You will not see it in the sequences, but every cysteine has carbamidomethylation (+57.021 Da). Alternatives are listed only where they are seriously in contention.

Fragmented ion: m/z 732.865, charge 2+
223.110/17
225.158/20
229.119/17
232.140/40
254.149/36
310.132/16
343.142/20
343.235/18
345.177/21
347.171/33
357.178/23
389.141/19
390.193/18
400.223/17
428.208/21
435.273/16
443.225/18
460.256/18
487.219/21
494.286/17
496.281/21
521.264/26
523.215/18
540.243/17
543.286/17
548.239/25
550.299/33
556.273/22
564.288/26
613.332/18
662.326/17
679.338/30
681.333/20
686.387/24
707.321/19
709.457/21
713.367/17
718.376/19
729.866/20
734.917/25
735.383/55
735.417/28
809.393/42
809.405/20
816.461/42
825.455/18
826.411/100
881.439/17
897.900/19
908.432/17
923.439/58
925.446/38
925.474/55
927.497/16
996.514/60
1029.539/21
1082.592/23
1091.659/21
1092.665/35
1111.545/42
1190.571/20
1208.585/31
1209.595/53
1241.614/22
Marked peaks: [(435.273, "y3"), (523.215, "b6-NH3"), (540.243, "b6"), (550.299, "y4"), (556.273, "y9²⁺"), (662.326, "y5-NH3"), (679.338, "y5"), (809.393, "y6-NH3"), (826.411, "y6"), (925.474, "y7"), (996.514, "y8"), (1111.545, "y9"), (1190.571, "y10-H2O"), (1208.585, "y10")]
Rank 1: AANPDAVFEDFIR
Est. probability: 0.90
Other candidates: none in contention
Molecular formula: C66H97N17O21
Calculated monoisotopic mass: 1463.7045 Da
Share of listed intensity explained: 29%
Bond coverage: 8 of 12
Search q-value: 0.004
Residues the ladder does not order: A1-N3, F11-R13

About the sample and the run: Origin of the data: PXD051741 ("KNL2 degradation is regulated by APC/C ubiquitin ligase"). Taxon: Arabidopsis thaliana. Sample conditions: extract: IgG bead affinity purification, in-gel tryptic digest. The digestion used trypsin. Tandem mass spectra were obtained on maXis.